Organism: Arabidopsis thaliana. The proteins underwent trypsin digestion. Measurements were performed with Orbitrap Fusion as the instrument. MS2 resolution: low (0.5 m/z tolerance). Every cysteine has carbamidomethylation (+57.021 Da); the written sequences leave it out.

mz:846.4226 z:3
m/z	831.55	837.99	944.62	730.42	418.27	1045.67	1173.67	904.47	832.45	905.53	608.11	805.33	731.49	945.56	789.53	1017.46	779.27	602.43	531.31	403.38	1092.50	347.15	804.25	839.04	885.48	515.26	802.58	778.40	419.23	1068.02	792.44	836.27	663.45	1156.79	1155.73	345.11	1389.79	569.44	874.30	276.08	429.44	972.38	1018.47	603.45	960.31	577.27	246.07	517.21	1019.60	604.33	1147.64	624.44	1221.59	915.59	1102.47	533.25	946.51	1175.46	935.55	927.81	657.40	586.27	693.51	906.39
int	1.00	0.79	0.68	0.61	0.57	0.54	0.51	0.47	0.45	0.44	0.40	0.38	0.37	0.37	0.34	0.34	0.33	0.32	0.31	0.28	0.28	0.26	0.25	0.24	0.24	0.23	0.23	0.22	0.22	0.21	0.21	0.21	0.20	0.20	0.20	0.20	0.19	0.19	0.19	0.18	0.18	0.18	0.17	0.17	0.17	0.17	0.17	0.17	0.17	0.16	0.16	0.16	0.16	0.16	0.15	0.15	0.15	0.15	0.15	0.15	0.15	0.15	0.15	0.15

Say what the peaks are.
246.07 y2
347.15 y3
418.27 y4
419.23 y4 iso1
515.26 b5-H2O
531.31 y5
533.25 b5
586.27 b6-H2O
602.43 y6
730.42 y7
731.49 y7 iso1
804.25 b8
831.55 y8
832.45 y8 iso1
874.30 b9-NH3
904.47 b18^2+
944.62 y9
945.56 y9 iso1
1017.46 b11-H2O
1045.67 y10
1155.73 y11-H2O
1173.67 y11
1389.79 y13

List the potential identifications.
VAM[Oxidation]QSAEASGSLSEQTLTQALATAR (firm, 99%)

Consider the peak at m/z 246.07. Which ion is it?
m/z 246.07 is y2: the last 2 residues (AR), charge 1+.

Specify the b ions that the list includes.
b5, b8 and b18.

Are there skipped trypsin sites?
Zero.